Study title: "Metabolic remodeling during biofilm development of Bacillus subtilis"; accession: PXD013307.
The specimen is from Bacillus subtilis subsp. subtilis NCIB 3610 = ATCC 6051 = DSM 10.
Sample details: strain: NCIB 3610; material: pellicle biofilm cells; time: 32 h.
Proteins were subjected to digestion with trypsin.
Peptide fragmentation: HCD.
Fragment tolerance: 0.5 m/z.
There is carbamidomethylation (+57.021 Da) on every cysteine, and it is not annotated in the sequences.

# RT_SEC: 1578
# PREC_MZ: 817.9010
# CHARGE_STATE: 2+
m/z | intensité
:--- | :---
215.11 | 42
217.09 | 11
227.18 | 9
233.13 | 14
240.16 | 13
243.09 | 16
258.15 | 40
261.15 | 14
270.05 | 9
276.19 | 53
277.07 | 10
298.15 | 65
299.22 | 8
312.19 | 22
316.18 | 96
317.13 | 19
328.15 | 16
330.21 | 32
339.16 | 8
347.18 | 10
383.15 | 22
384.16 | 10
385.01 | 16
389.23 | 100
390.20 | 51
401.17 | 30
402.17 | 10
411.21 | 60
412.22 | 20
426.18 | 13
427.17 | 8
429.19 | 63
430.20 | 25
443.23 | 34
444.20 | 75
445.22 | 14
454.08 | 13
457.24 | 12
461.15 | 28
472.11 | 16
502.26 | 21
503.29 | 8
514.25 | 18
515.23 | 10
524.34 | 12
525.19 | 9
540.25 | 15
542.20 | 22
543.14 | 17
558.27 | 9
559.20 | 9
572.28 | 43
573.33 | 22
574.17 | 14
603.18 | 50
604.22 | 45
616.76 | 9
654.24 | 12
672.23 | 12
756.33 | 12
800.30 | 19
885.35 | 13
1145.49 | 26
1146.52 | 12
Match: EGTDSPYEAIKPAEK
P(correct): 99%
PTMs: none | Calculated monoisotopic mass: 1633.7835 Da | Precursor error: +2.4 ppm | Explained intensity: 24% | Bond coverage: 8 of 14 | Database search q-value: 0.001 | Observed mass: 1633.787 Da
Peak assignments: 270.05 is b3-H2O+ | 276.19 is y2+ | 347.18 is y3+ | 385.01 is b4-H2O+ | 426.18 is y4-H2O+ | 443.23 is y8++ | 444.20 is y4+ | 445.22 is y4+ iso1 | 472.11 is b5-H2O+ | 572.28 is y5+ | 573.33 is y5+ iso1 | 616.76 is y11++ | 756.33 is y7+ | 885.35 is y8+ | 1145.49 is y10+ | 1146.52 is y10+ iso1